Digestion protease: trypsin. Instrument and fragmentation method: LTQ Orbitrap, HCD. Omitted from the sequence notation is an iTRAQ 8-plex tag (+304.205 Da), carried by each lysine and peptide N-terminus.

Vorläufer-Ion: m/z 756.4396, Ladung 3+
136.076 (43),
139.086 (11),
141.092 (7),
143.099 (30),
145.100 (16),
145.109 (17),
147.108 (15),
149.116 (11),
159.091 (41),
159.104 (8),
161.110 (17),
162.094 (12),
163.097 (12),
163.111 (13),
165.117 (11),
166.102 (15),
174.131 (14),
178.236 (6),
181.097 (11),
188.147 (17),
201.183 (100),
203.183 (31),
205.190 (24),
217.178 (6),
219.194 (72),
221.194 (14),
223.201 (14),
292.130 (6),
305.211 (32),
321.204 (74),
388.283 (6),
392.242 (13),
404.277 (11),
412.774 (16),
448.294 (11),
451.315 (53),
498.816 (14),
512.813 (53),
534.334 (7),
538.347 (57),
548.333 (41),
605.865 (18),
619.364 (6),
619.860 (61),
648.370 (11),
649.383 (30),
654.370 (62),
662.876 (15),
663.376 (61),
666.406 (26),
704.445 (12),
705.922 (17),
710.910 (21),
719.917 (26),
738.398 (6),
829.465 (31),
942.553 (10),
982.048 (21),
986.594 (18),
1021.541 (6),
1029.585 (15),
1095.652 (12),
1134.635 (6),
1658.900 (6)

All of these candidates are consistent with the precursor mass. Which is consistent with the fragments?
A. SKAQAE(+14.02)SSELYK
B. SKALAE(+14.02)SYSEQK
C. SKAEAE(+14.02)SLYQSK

Answer: C
b and y ions matched in the spectrum: 6 for A, 4 for B and 15 for C.

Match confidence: probable
Assignments:
136.08 imm(Y)
292.13 int. YQ
305.21 intact tag
392.24 b1
412.77 b2²⁺
448.29 b3²⁺
451.32 y1
512.81 b4²⁺
538.35 y2
548.33 b5²⁺
619.86 b6²⁺
649.38 y3-NH3
654.37 b7-H2O²⁺
663.38 b7²⁺
666.41 y3
710.91 b8-H2O²⁺
719.92 b8²⁺
829.47 y4
942.55 y5
1029.59 y6
1095.65 b5